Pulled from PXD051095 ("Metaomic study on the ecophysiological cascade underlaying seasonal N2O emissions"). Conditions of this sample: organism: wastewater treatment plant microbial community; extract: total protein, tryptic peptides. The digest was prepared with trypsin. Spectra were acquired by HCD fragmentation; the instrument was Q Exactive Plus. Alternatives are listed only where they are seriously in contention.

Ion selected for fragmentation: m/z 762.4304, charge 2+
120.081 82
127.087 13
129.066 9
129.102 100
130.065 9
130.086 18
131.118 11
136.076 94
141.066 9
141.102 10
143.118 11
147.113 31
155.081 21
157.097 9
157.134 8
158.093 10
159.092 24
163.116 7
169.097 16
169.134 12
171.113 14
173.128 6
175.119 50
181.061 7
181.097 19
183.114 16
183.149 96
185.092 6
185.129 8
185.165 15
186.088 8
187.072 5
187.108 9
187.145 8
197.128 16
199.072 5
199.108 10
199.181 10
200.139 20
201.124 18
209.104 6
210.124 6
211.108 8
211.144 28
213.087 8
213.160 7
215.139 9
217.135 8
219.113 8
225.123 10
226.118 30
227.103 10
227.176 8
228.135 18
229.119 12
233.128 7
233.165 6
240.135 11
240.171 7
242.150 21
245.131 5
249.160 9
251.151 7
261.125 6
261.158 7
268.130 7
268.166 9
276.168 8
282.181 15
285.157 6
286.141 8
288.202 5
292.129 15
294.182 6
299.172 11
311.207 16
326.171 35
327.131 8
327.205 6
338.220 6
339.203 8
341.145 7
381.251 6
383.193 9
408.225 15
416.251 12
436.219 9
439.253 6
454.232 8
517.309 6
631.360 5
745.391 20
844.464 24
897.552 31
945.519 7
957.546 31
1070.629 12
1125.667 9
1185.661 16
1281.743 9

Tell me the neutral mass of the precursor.
1522.846 Da. Working: subtract the proton mass 1.00728 from the m/z, then multiply by 2.

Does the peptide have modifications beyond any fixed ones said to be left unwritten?
The answer is no.

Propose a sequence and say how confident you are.
AGPIDILVNNAGITR
Certainty: firm, 99%
Not ruled out: none

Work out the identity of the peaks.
{"b(2)": 129.066, "y(1)-17": 158.093, "y(1)": 175.119, "b(3)": 226.118, "y(2)": 276.168, "a(4)": 311.207, "b(4)": 339.203, "b(5)-18": 436.219, "b(5)": 454.232, "y(5)": 517.309, "y(6)": 631.360, "y(7)": 745.391, "y(8)": 844.464, "y(9)": 957.546, "y(10)": 1070.629, "y(11)": 1185.661}